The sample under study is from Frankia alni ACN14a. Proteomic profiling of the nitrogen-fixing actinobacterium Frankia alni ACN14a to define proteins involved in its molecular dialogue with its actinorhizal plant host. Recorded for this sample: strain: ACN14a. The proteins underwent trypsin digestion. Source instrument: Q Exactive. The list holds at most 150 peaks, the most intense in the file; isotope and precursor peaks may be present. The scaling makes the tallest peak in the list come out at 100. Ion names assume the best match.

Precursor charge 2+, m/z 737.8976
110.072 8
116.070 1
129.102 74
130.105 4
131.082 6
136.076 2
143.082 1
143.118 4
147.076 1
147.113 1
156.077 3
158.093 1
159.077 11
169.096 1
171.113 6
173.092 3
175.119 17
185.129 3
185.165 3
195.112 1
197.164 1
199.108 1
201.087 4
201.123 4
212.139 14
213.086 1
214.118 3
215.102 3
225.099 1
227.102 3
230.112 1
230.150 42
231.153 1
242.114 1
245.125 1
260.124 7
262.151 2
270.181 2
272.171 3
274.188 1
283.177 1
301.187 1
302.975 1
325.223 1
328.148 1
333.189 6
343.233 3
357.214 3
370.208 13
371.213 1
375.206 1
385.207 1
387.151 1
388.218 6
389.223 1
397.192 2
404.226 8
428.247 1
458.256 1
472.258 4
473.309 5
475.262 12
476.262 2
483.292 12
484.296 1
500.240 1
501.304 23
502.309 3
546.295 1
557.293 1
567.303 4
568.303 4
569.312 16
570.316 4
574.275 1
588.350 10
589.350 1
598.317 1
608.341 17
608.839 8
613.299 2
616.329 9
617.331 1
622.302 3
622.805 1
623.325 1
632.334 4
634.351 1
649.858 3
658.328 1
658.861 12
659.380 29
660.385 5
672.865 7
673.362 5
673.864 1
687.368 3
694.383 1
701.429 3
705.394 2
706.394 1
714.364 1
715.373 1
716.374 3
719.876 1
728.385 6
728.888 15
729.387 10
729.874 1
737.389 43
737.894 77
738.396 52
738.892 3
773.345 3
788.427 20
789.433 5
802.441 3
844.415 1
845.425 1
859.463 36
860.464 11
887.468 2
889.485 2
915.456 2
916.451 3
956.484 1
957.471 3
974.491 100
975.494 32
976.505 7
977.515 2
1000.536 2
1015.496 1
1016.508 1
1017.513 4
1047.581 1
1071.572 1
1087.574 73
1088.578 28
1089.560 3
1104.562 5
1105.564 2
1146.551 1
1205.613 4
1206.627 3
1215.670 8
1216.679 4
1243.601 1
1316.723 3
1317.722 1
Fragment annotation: y1 at 175.119, y2 at 262.151, y3 at 333.189, y4 at 404.226, y5 at 475.262, y6 at 588.350, y7 at 659.380, y8 at 788.427, y9 at 859.463, y10 at 974.491, y11 at 1087.574, y12 at 1215.670, y12^2 at 608.341, y13 at 1316.723, y13^2 at 658.861, y14^2 at 694.383, b2 at 159.077, b3 at 260.124, b4 at 388.218, b5 at 501.304, b6 at 616.329, b7 at 687.368, b10 at 1000.536, b11 at 1071.572, y1-NH3 at 158.093, y2-NH3 at 245.125, y10-H2O at 956.484, y10-NH3 at 957.471, y13-H2O^2 at 649.858, b3-H2O at 242.114, b4-H2O at 370.208, b5-H2O at 483.292, b6-H2O at 598.317, a2 at 131.082, a5 at 473.309, parent-H2O^2 at 728.888, parent^2 at 737.894, AA internal at 143.082, AT internal at 173.092, AL internal at 185.129, AE internal at 201.087, TK-H2O internal at 212.139, AAA internal at 214.118, AAS internal at 230.112, TK internal at 230.150, ATK-H2O internal at 283.177, ATK internal at 301.187, TKI-H2O internal at 325.223, TKI internal at 343.233, KID internal at 357.214, AEAL internal at 385.207, DAEA internal at 387.151, TK internal+i at 231.153, b4-H2O+i at 371.213, b4+i at 389.223, y5+i at 476.262, b5-H2O+i at 484.296, b5+i at 502.309, y6+i at 589.350, y12^2+i at 608.839, b6+i at 617.331, y7+i at 660.385, parent-H2O^2+i at 729.387, parent^2+i at 738.396, parent^2+2i at 738.892, y8+i at 789.433, y9+i at 860.464, y10+i at 975.494, y10+2i at 976.505, y10+3i at 977.515, y11+i at 1088.578, y12+i at 1216.679, y13+i at 1317.722
ID: SATKIDAEALAAASR (confidence 0.99)
Monoisotopic mass: 1473.7787 Da
Mass error: +1.3 ppm
Share of listed intensity explained: 73%
Bonds covered: 14 of 14
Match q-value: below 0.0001
Protein match: D-3-phosphoglycerate dehydrogenase (serA, Q0RDI9)
Location: 49-63
Protein's organism: Frankia alni
Observed mass: 1473.781 Da
Order not fixed by the main ion series: none